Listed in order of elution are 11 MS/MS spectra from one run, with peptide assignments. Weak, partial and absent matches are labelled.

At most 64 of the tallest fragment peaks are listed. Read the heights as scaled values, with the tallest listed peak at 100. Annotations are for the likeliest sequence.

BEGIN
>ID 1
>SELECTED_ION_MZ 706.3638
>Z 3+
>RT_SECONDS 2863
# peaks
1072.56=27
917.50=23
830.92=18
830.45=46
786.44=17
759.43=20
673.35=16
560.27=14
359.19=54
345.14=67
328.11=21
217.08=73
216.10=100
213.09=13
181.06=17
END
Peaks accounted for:
359.19: y3
560.27: y5
673.35: y6
786.44: y7
1072.56: y10
830.45: y16++
216.10: b2
345.14: b3
328.11: b3-NH3
213.09: int. PD
What it could be:
1. SQEISSGLDKGQTIISNPDK: 90%

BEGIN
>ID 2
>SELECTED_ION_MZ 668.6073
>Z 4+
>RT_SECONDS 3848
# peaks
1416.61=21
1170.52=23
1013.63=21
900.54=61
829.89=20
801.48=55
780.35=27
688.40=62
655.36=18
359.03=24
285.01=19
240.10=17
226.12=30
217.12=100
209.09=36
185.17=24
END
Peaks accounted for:
688.40: y6
801.48: y7
900.54: y8
1013.63: y9
780.35: b14++
829.89: b15++
226.12: b2-NH3
What it could be:
1. NKPTFTPHTDTGDFVIVINAEKVK: 60%

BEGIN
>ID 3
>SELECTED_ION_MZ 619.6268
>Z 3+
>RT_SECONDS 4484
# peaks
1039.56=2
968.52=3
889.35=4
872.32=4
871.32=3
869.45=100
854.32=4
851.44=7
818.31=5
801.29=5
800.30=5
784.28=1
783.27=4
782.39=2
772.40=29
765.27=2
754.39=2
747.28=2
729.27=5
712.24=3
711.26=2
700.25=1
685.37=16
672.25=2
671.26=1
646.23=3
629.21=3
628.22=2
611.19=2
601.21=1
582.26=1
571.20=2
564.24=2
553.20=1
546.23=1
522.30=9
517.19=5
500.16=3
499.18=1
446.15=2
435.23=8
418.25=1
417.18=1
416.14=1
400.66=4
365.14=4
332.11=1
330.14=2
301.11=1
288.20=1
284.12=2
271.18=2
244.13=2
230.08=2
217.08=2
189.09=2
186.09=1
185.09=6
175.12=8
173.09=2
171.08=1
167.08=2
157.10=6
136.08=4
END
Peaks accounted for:
175.12: y1
288.20: y2
522.30: y4
685.37: y5
772.40: y6
869.45: y7
435.23: y7++
968.52: y8
1039.56: y9
217.08: b2
332.11: b3
446.15: b4
517.19: b5
646.23: b6
747.28: b7
818.31: b8
889.35: b9
271.18: y2-NH3
418.25: y3-NH3
754.39: y6-H2O
851.44: y7-H2O
499.18: b5-H2O
500.16: b5-NH3
628.22: b6-H2O
629.21: b6-NH3
729.27: b7-H2O
800.30: b8-H2O
801.29: b8-NH3
872.32: b9-NH3
189.09: a2
157.10: int. PS-CO
167.08: int. PS-H2O
173.09: int. TA
185.09: int. PS
186.09: int. NA
230.08: int. DN
244.13: int. TAA
301.11: int. DNA
416.14: int. DDNA
582.26: int. PSYSF
136.08: imm(Y)
What it could be:
1. TDDNAETAAVPSYSFIR: 99%

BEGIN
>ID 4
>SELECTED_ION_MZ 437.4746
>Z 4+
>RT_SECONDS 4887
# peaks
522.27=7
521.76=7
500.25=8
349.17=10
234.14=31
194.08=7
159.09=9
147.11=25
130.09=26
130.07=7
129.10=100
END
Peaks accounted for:
147.11: y1
234.14: y2
159.09: b3++
129.10: y1-H2O
130.09: y1-NH3
What it could be:
1. KSTQATLKEMSGNHSK: 60%

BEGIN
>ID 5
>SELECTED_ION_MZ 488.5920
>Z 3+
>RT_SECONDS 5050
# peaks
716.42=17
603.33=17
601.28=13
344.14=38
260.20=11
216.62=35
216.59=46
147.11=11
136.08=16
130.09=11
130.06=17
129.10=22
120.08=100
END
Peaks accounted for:
147.11: y1
260.20: y2
603.33: y5
716.42: y6
601.28: b5
129.10: y1-H2O
130.09: y1-NH3
344.14: int. EVD
120.08: imm(F)
What it could be:
1. KEVDEFLDDIIK: 90%

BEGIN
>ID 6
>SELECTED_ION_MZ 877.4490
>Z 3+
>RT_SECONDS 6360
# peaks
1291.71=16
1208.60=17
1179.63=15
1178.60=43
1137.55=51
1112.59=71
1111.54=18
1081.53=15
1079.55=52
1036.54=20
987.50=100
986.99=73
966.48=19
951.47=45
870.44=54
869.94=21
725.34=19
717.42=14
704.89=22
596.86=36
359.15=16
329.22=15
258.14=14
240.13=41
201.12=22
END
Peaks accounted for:
596.86: y10++
704.89: y12++
869.94: y16++
951.47: y17++
986.99: y18++
1036.54: y19++
1137.55: y21++
201.12: b2
258.14: b3
240.13: b3-H2O
359.15: int. SGVD
987.50: y18++ M+1
What it could be:
1. ISGVDSVAYGGTDTDRIFGLANFVR: 90%

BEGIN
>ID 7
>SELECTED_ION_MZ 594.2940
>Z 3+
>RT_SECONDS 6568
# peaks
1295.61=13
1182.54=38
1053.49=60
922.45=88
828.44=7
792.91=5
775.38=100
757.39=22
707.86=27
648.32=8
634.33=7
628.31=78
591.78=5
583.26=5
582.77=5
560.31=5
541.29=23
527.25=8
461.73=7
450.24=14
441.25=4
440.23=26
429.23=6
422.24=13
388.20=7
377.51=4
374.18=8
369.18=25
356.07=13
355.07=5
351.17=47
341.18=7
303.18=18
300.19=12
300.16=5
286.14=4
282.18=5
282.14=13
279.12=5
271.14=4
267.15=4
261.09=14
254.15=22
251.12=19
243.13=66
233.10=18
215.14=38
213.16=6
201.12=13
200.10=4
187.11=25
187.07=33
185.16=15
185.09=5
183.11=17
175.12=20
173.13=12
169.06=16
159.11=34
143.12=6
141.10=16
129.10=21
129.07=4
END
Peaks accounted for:
175.12: y1
303.18: y3
440.23: y4
541.29: y5
628.31: y6
775.38: y7
388.20: y7++
922.45: y8
461.73: y8++
1053.49: y9
527.25: y9++
1182.54: y10
591.78: y10++
1295.61: y11
648.32: y11++
187.07: b2
300.16: b3
582.77: y10-H2O++
583.26: y10-NH3++
169.06: b2-H2O
282.14: b3-H2O
369.18: b4-H2O
129.07: int. GA
159.11: int. SV-CO
173.13: int. LS-CO
183.11: int. LS-H2O
185.16: int. VL-CO
187.11: int. SV
201.12: int. LS
213.16: int. VL
215.14: int. LE-CO
233.10: int. EM-CO
243.13: int. LE
251.12: int. MF-CO
261.09: int. EM
279.12: int. MF
282.18: int. LSV-H2O
300.19: int. LSV
374.18: int. LEM
429.23: int. SVLE
What it could be:
1. EGLSVLEMFFSTHGAR: 99%

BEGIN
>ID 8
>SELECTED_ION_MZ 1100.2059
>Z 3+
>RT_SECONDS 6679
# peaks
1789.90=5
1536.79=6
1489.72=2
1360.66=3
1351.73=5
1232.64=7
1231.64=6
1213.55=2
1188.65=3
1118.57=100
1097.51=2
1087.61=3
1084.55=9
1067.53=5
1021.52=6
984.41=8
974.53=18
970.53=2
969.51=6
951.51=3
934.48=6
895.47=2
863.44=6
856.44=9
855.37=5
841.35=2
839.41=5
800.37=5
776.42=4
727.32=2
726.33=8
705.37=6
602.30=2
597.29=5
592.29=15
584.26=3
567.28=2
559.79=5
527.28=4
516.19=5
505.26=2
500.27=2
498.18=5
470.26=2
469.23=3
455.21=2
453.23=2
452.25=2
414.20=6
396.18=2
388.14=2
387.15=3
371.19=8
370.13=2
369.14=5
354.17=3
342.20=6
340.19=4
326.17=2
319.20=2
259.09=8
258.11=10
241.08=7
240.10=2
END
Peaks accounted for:
319.20: y3
505.26: y5
592.29: y6
705.37: y7
776.42: y8
863.44: y9
934.48: y10
1021.52: y11
1118.57: y12
559.79: y12++
1231.64: y13
1489.72: y15
258.11: b2
371.19: b3
470.26: b4
856.44: b8
969.51: b9
1084.55: b10
240.10: b2-H2O
241.08: b2-NH3
354.17: b3-NH3
452.25: b4-H2O
453.23: b4-NH3
567.28: b5-H2O
726.33: b7-NH3
839.41: b8-NH3
951.51: b9-H2O
1067.53: b10-NH3
259.09: int. EE
326.17: int. IDP
340.19: int. PIE
342.20: int. ELV
369.14: int. EEQ-H2O
387.15: int. EEQ
388.14: int. EEE
414.20: int. PSASA
455.21: int. DPIE
469.23: int. PIEE
516.19: int. EEQE
527.28: int. PSASAI
597.29: int. PIEEQ
1232.64: y13 M+1
What it could be:
1. QELVDTGLIDPIEEQEEEIPSASAISADTAK: 99%

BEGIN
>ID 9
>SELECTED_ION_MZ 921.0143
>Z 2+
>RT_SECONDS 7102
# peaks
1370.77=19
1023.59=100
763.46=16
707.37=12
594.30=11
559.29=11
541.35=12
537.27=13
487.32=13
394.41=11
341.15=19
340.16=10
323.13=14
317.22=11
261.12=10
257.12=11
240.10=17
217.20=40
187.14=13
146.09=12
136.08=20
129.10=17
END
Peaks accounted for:
317.22: y3
487.32: y5
763.46: y7
1023.59: y9
1370.77: y12
257.12: b2
129.10: y1-H2O
240.10: b2-NH3
340.16: b3-H2O
341.15: b3-NH3
707.37: int. PYYLGI
136.08: imm(Y)
What it could be:
1. QQTISFIPYYLGIGIK: 90%

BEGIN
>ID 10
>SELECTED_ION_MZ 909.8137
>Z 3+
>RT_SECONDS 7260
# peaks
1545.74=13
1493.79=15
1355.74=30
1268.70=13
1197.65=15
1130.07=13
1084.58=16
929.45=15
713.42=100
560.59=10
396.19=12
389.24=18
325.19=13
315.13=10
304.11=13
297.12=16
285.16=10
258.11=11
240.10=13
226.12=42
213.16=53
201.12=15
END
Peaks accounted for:
389.24: y3
713.42: y6
1084.58: y9
1197.65: y10
1268.70: y11
1355.74: y12
213.16: b2
226.12: int. PQ
240.10: int. EQ-H2O
258.11: int. EQ
297.12: int. EQG-H2O
315.13: int. EQG
325.19: int. PQV
What it could be:
1. LVEQGVVFTDFHSALEEIPQVIEK: 90%

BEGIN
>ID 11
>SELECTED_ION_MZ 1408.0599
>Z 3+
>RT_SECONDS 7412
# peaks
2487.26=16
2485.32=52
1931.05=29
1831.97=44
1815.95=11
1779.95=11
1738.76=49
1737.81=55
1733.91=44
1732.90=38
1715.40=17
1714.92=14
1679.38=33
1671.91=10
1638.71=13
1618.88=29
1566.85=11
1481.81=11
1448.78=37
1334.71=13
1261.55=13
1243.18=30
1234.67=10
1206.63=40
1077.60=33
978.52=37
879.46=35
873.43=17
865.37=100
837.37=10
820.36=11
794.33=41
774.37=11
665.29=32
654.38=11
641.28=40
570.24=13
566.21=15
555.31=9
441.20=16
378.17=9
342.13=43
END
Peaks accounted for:
879.46: y8
978.52: y9
1077.60: y10
1206.63: y11
1334.71: y12
1448.78: y13
1618.88: y15
1732.90: y16
1831.97: y17
1931.05: y18
2485.32: y24
1243.18: y24++
1679.38: y32++
1714.92: y33++
566.21: b5
665.29: b6
794.33: b7
865.37: b8
1261.55: b12
1638.71: b15
1737.81: b16
1234.67: y24-NH3++
837.37: a8
441.20: int. PDEV
555.31: int. PTATAI
570.24: int. PDEVE
1733.91: y16 M+1
What it could be:
1. SHPDEVEAPEGITFEVPTATAIVVNGINKEVVGQTAAYIR: 90%

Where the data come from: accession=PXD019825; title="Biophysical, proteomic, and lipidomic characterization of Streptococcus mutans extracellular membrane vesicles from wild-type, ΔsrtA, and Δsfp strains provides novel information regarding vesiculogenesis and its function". Sample origin: Streptococcus mutans serotype C. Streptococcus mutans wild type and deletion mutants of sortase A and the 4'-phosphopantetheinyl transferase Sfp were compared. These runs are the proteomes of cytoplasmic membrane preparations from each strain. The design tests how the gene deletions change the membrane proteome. Conditions of this sample: material: cytoplasmic membrane; medium: Terleckyj defined medium; genotype: sfp deletion. Enzyme: trypsin. The instrument in this experiment was Q Exactive HF.